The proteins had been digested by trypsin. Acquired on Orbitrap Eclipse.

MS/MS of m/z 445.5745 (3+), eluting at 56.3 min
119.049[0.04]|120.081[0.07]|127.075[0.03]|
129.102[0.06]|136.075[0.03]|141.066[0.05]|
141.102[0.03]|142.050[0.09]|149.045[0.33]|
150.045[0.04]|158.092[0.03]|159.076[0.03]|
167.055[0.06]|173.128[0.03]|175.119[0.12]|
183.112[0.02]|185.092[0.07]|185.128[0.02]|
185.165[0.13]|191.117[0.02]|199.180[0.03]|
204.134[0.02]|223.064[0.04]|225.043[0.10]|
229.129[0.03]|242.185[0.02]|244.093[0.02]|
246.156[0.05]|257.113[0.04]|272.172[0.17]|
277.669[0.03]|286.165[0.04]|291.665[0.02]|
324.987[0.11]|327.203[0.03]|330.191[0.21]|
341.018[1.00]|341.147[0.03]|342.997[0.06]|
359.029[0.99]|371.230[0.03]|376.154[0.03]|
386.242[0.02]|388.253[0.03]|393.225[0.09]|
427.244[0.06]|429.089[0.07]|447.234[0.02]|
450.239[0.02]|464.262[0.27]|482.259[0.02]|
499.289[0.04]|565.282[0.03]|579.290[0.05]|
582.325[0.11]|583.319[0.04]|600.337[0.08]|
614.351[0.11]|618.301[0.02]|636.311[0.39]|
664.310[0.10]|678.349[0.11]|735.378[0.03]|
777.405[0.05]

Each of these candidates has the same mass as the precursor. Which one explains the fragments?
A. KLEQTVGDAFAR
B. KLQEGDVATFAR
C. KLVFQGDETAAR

KLEQTVGDAFAR, option A. How many b and y ions match? 11 for A, 5 for B and 3 for C.

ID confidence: confident
Annotation: 175.119 is y1 | 246.156 is y2 | 393.225 is y3 | 464.262 is y4 | 579.290 is y5 | 636.311 is y6 | 735.378 is y7 | 242.185 is b2 | 371.230 is b3 | 499.289 is b4 | 600.337 is b5 | 158.092 is y1-17 | 229.129 is y2-17 | 447.234 is y4-17 | 618.301 is y6-18 | 482.259 is b4-17 | 582.325 is b5-18 | 291.665 is b5-18(2+) | 244.093 is int GDA | 120.081 is immonium F